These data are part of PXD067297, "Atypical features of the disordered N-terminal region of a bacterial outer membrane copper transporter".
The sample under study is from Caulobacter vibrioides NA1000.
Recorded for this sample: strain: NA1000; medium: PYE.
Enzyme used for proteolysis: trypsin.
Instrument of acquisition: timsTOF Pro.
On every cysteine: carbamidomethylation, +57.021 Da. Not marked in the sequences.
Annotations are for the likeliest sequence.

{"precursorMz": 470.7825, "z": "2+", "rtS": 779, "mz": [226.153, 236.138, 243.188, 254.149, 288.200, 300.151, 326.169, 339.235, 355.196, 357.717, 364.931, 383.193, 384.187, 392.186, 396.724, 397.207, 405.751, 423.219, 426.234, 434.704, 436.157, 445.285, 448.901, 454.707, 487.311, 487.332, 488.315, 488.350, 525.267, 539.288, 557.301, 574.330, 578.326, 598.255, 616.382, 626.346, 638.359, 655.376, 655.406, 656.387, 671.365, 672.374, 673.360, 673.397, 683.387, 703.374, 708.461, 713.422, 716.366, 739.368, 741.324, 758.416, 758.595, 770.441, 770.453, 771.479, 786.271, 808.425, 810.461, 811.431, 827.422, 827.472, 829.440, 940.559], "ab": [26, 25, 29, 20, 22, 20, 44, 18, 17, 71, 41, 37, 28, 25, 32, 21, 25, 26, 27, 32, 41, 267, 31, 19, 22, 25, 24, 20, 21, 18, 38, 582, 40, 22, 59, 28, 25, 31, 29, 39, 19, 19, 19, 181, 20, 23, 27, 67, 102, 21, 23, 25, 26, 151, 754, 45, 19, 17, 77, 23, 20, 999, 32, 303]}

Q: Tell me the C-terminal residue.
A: Residue: arginine (R).

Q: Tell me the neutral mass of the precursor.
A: Take the m/z, subtract 1.00728, multiply what remains by 2, and you get 939.550 Da.

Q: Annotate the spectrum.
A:
445.29: y4
574.33: y5 +E
673.40: y6 +V
770.45: y7 +P
827.47: y8 +G
638.36: b7
557.30: y5-NH3
655.38: y6-H2O
940.56: prec
254.15: int(GPV)
326.17: int(PVE)
383.19: int(GPVE)
397.21: int(PVEA)

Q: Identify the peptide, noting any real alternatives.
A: IGPVEAAKR
Posterior probability: 0.99

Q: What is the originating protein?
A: Carboxypeptidase Q (CCNA_02627, A0A0H3CB13), residues 175 to 183.

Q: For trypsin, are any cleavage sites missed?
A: Missed sites: 1, after K8.

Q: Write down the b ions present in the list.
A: b7.

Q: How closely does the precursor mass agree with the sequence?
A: The error is +0.3 ppm relative to the theoretical m/z of 470.7824.